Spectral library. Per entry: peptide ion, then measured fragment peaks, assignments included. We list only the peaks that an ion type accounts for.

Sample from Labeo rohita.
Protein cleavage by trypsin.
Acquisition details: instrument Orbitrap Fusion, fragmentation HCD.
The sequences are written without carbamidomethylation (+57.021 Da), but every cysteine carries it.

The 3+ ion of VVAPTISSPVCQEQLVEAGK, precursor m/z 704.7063
129.10 : 557 y_1-H2O+, 133.04 : 578 imm(C(cam)), 147.11 : 368 y_1+, 169.13 : 210 int(PV-CO), 171.15 : 923 a_2+, 181.10 : 176 int(PT-H2O), 186.12 : 803 y_2-H2O+, 197.13 : 195 int(PV),
199.11 : 261 int(PT), 199.14 : 1000 b_2+, 204.13 : 585 y_2+, 252.13 : 199 int(APT-H2O), 258.11 : 184 int(QE), 270.14 : 214 int(APT), 270.18 : 280 b_3+, 275.17 : 646 y_3+,
289.09 : 309 int(CQ), 386.20 : 204 y_4-H2O+, 399.22 : 292 int(PTIS), 404.21 : 912 y_4+, 418.13 : 179 int(CQE), 486.25 : 257 y_5-NH3+, 503.28 : 446 y_5+, 572.27 : 175 y_10-H2O++,
581.28 : 428 y_10++, 614.26 : 180 int(PVCQE), 616.36 : 468 y_6+, 679.34 : 413 y_12++, 737.41 : 240 b_8-H2O+, 744.42 : 482 y_7+, 755.42 : 209 b_8+, 873.46 : 590 y_8+,
984.50 : 191 y_9-NH3+, 985.50 : 219 y_9-NH3+ 13C, 1001.52 : 422 y_9+, 1161.54 : 758 y_10+, 1357.65 : 185 y_12+, 1531.73 : 193 y_14+
Posterior probability: 99%

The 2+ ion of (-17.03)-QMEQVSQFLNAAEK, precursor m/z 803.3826
101.07 : 78 imm(Q), 102.05 : 91 imm(E), 120.08 : 41 imm(F), 129.10 : 41 y_1-H2O+, 130.08 : 41 y_1-NH3+, 147.11 : 104 y_1+, 186.09 : 27 int(NA), 200.14 : 60 int(QV-CO),
215.08 : 145 a_2+, 216.10 : 74 int(SQ), 228.13 : 44 int(QV), 240.10 : 308 int(EQ-H2O), 243.08 : 219 b_2+, 258.11 : 402 int(EQ), 258.14 : 76 y_2-H2O+, 276.15 : 109 y_2+,
297.15 : 38 int(QVS-H2O), 315.16 : 30 int(QVS), 344.12 : 52 a_3+, 347.19 : 170 y_3+, 363.16 : 56 int(SQF), 372.12 : 460 b_3+, 389.15 : 301 int(MEQ), 418.23 : 188 y_4+,
472.18 : 101 a_4+, 476.25 : 29 int(SQFL), 482.17 : 63 b_4-H2O+, 500.18 : 569 b_4+, 515.24 : 33 y_5-NH3+, 532.27 : 269 y_5+, 571.25 : 70 a_5+, 599.24 : 254 b_5+,
608.82 : 41 y_11-H2O++, 645.35 : 253 y_6+, 668.27 : 33 b_6-H2O+, 686.28 : 59 b_6+, 792.42 : 344 y_7+, 903.45 : 94 y_8-NH3+, 920.48 : 176 y_8+, 961.40 : 79 b_8+,
989.50 : 26 y_9-H2O+, 990.48 : 99 y_9-NH3+, 1007.51 : 1000 y_9+, 1089.55 : 35 y_10-NH3+, 1106.57 : 210 y_10+, 1107.58 : 213 y_10+ 13C
Posterior probability: 99%